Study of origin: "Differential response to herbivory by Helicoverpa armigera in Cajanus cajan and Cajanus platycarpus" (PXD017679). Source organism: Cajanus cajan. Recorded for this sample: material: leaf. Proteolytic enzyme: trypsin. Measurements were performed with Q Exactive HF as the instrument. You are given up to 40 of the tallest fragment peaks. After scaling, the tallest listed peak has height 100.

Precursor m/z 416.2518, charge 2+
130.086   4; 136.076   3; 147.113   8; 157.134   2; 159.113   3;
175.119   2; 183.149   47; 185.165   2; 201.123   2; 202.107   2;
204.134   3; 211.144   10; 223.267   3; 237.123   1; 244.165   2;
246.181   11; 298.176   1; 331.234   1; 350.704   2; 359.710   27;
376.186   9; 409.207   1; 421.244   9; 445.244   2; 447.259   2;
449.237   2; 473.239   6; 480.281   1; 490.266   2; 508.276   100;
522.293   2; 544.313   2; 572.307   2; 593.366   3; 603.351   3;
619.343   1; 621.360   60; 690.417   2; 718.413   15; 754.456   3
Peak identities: y1-NH3 = 130.09 | imm(Y) = 136.08 | y1 = 147.11 | a2 = 183.15 | b2 = 211.14 | y2 = 244.17 | y6-H2O++ = 350.70 | y6++ = 359.71 | y4-H2O = 490.27 | y4 = 508.28 | internal PLTYP = 572.31 | y5-H2O = 603.35 | y5 = 621.36 | y6 = 718.41
Peptide matches:
1) LPLTYPK, highly likely, 95%
Formula: C41H66N8O10
Monoisotopic mass: 830.4902 Da
Backbone bonds with an ion: 5 of 6
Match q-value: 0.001
Species: Cajanus cajan
Observed mass: 830.489 Da
Order not fixed by the main ion series: T4-Y5